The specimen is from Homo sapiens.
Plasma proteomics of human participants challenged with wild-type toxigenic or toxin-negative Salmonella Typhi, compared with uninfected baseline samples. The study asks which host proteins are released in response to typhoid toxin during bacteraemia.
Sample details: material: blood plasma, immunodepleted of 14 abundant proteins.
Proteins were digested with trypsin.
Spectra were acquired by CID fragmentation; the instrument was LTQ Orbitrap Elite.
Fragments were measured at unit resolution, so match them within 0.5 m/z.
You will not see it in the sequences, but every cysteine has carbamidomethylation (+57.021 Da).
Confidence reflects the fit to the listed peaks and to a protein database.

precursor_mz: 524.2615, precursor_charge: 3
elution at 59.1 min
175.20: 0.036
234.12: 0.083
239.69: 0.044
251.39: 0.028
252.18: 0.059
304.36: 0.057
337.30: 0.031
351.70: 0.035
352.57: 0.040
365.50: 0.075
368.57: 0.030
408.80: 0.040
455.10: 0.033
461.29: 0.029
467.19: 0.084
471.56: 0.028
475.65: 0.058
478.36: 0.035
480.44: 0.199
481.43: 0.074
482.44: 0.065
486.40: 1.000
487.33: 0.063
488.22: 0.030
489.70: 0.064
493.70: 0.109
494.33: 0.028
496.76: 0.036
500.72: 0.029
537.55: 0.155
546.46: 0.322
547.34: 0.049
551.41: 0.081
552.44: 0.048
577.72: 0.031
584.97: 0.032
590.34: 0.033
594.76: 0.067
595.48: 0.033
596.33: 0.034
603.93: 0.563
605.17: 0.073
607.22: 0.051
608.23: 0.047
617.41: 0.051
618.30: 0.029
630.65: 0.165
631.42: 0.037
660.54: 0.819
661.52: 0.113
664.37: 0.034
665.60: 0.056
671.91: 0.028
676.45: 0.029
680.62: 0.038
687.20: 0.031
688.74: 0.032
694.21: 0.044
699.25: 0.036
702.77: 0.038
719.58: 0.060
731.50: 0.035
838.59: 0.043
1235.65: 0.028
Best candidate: GGHLDQQVEEFRR
Match probability: 0.99
Elemental formula: C66H103N23O22
Theoretical neutral mass: 1569.7648 Da
Mass error: -1.4 ppm
Matched intensity: 58%
Species: Homo sapiens
Cleavage: one end was not made by the enzyme
Order not fixed by the main ion series: Q6-E10, F11-R12
Fragment ions:
175.20 → y1
234.12 → b3-H2O
252.18 → b3
365.50 → b4
478.36 → y3
480.44 → b5
481.43 → b5 isotope
486.40 → y11+++
537.55 → y8-H2O++
546.46 → y8++
603.93 → y9++
660.54 → y10++